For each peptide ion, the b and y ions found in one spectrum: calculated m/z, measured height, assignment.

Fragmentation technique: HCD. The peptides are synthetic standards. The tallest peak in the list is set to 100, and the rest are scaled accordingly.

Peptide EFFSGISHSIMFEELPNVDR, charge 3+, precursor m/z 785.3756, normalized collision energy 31
175.119	25	y1
277.118	28	b2
290.146	3	y2
300.659	15	y5^2
357.201	2	y6^2
389.214	4	y3
503.257	9	y4
600.310	100	y5
692.324	2	b12^2
713.394	20	y6
793.885	3	y13^2
837.401	4	y14^2
842.437	23	y7
922.454	4	y16^2
965.970	10	y17^2
971.479	18	y8
992.447	3	b9
1039.504	11	y18^2
1105.531	4	b10
1118.548	19	y9
1236.572	9	b11
1249.588	17	y10
1362.672	5	y11
1449.704	9	y12
1673.795	2	y14

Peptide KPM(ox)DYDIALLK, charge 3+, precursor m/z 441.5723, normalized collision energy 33
147.113	51	y1
187.144	2	y3^2
226.155	15	b2
244.612	1	b4^2
260.197	57	y2
279.205	2	y5^2
373.190	7	b3
373.281	35	y3
383.657	2	b6^2
444.318	100	y4
488.217	38	b4
557.402	22	y5
651.281	20	b5
672.429	12	y6
766.308	88	b6
879.392	8	b7
950.429	2	b8

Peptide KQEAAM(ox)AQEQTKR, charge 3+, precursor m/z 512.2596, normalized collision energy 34
175.119	30	y1
257.161	9	b2
264.642	4	b5^2
266.664	3	y4^2
303.214	10	y2
331.185	8	y5^2
338.160	36	b6^2
373.679	8	b7^2
386.203	17	b3
395.214	9	y6^2
404.262	37	y3
430.733	14	y7^2
457.241	12	b4
504.251	15	y8^2
528.278	56	b5
532.320	53	y4
539.769	18	y9^2
575.288	18	y10^2
639.809	40	y11^2
661.363	100	y5
675.313	27	b6
703.838	38	y12^2
746.350	14	b7
789.421	39	y6
860.458	37	y7
874.409	6	b8

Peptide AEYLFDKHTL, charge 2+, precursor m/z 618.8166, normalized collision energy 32
132.102	4	y1
201.087	100	b2
233.150	21	y2
364.150	74	b3
370.208	49	y3
380.703	8	y6^2
437.245	12	y7^2
477.234	8	b4
498.303	26	y4
502.745	5	b8^2
518.777	26	y8^2
553.269	10	b9^2
583.298	7	y9^2
613.330	24	y5
739.330	2	b6
760.399	62	y6
867.425	1	b7
873.483	27	y7
1036.546	18	y8
1165.589	1	y9

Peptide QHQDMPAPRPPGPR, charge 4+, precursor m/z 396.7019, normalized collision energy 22
175.119	3	y1
255.109	6	b4^2
259.489	1	y7^3
266.125	1	b2
272.172	1	y2
315.519	23	y9^3
320.629	2	b5^2
359.199	2	y10^3
369.155	1	b6^2
388.730	44	y7^2
424.248	10	y8^2
472.775	100	y9^2
509.210	17	b4
523.299	3	y5
538.295	3	y10^2
640.251	8	b5